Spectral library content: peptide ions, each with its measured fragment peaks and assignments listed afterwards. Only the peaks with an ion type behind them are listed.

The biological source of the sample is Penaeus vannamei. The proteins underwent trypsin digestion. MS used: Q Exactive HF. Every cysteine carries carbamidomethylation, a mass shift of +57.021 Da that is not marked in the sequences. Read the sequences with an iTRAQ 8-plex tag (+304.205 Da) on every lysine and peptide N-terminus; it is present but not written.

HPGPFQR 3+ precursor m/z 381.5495
110.072 -> I=1000 (Imm-H)
112.087 -> I=185 (Imm-R-17)
175.119 -> I=617 (y1)
274.154 -> I=182 (y4^2+)
351.188 -> I=168 (y6^2+)
414.275 -> I=205 (a1)
442.269 -> I=240 (b1)
547.298 -> I=316 (y4)
604.319 -> I=526 (y5)
701.374 -> I=276 (y6)
Match confidence: very likely, 95%

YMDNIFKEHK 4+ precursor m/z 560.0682
110.071 -> I=1000 (Imm-H)
136.075 -> I=222 (Imm-Y)
294.690 -> I=125 (y2^2+)
451.313 -> I=534 (y1)
468.270 -> I=565 (b1)
575.362 -> I=142 (y4^2+)
588.372 -> I=141 (y2)
648.893 -> I=142 (y5^2+)
714.337 -> I=184 (b3)
828.381 -> I=306 (b4)
Match confidence: near certain, 99%

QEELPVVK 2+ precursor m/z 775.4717
305.208 -> I=480 (tag ion)
433.263 -> I=404 (b1)
451.314 -> I=1000 (y1)
562.306 -> I=193 (b2)
691.352 -> I=458 (b3)
746.505 -> I=304 (y4)
804.438 -> I=449 (b4)
Match confidence: near certain, 98%

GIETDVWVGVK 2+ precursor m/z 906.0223
159.092 -> I=435 (Imm-W)
362.230 -> I=1000 (b1)
451.314 -> I=955 (y1)
475.315 -> I=336 (b2)
604.358 -> I=382 (b3)
607.405 -> I=451 (y3)
820.432 -> I=599 (b5)
919.501 -> I=477 (b6)
Match confidence: near certain, 99%

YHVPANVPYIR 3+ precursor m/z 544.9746
110.072 -> I=1000 (Imm-H)
136.076 -> I=143 (Imm-Y)
175.119 -> I=354 (y1)
283.140 -> I=221 (int. PAN)
303.168 -> I=355 (b2^2+)
440.276 -> I=113 (a1)
468.271 -> I=737 (b1)
548.319 -> I=321 (y4)
577.333 -> I=143 (a2)
605.329 -> I=393 (b2)
761.435 -> I=146 (y6)
832.471 -> I=150 (y7)
929.522 -> I=517 (y8)
Match confidence: near certain, 99%